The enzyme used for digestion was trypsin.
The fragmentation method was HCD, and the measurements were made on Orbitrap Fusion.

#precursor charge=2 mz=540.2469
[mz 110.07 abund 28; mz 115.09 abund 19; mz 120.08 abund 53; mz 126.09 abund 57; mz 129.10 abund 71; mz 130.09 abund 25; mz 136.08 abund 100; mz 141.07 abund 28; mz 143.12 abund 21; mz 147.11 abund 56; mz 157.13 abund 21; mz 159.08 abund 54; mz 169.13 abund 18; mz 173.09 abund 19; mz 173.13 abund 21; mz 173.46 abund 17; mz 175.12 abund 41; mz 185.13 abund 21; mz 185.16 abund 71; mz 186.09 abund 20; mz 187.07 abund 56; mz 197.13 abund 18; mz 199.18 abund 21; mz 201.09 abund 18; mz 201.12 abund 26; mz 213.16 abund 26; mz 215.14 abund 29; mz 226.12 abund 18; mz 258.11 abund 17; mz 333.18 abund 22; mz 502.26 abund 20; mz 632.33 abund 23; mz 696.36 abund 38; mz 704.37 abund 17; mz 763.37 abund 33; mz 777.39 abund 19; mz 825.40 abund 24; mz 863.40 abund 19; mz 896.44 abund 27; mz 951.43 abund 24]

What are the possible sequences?
GAGMMLEGADK, 99%

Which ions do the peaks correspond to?
y1-H2O (129.10), y1-NH3 (130.09), y1 (147.11), b3 (186.09), y3 (333.18), y6 (632.33), y7 (763.37), y9 (951.43)

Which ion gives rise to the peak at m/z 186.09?
The ion b3 accounts for m/z 186.09: the first 3 residues (GAG), charge 1+.

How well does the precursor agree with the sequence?
From the calculated m/z, 540.2466, an error of +0.5 ppm follows.

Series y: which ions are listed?
y1, y3, y6, y7 and y9.

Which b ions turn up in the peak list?
b3.